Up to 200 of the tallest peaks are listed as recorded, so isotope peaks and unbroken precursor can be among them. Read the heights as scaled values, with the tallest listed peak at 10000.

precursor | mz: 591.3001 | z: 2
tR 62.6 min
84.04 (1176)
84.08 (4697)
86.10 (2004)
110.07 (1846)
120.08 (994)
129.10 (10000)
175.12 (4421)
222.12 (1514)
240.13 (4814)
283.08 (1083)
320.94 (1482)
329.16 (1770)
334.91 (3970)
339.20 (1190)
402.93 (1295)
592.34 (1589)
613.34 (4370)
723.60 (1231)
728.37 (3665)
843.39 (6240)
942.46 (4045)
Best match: (-17.03)-QKVDDFYKR [99%]
Mods: cyclisation to pyroglutamate on the N-terminus
Calculated mass: 1180.5877 Da
Bond coverage: 5 of 8
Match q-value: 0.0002
Organism: Saccharomyces cerevisiae
Fragment ions: a1 84.04, immonium K-NH3 84.08, immonium F 120.08, y1 175.12, b2-H2O 222.12, b2 240.13, b3 339.20, y4 613.34, y5 728.37, y6 843.39, y7 942.46

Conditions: Source organism: Saccharomyces cerevisiae. Sample conditions: material: whole cell lysate, affinity pulldown eluate; medium: YPD; time: mid-exponential phase. The proteins had been digested by trypsin. Instrument | Q Exactive.